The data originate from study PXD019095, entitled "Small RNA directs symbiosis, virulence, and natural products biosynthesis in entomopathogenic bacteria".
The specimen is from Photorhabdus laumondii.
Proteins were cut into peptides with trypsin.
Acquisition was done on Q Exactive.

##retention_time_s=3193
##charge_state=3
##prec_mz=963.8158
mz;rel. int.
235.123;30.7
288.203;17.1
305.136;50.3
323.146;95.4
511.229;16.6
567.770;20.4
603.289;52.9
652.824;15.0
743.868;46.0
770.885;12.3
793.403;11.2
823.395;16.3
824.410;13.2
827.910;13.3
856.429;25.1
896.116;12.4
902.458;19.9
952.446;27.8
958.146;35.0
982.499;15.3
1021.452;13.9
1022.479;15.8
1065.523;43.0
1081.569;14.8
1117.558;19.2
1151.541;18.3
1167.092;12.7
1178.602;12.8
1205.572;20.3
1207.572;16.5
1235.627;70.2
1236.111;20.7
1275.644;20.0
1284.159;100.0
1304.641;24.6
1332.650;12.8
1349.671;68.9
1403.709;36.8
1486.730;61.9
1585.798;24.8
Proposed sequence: NAHPHVSDYIAVVHNGIIENYEELR (very strong, 99%)
Monoisotopic mass: 2888.4206 Da
Explained intensity: 89%
Bonds covered: 15 of 24
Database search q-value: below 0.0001
Organism: Photorhabdus laumondii
Assignments:
288.203 y(2)
823.395 y(6)
952.446 y(7)
1065.523 y(8)
1178.602 y(9)
1235.627 y(10)
1349.671 y(11)
1486.730 y(12)
743.868 y(12)++
1585.798 y(13)
793.403 y(13)++
1117.558 y(19)++
1167.092 y(20)++
1284.159 y(22)++
856.429 y(22)+++
323.146 b(3)
1021.452 b(9)
511.229 b(9)++
567.770 b(10)++
1205.572 b(11)
603.289 b(11)++
1304.641 b(12)
652.824 b(12)++
1403.709 b(13)
770.885 b(14)++
827.910 b(15)++
1332.650 y(11)-NH3
1275.644 y(22)-NH3++
305.136 b(3)-H2O
958.146 parent-NH3+++
235.123 internal HP
824.410 y(6) 13C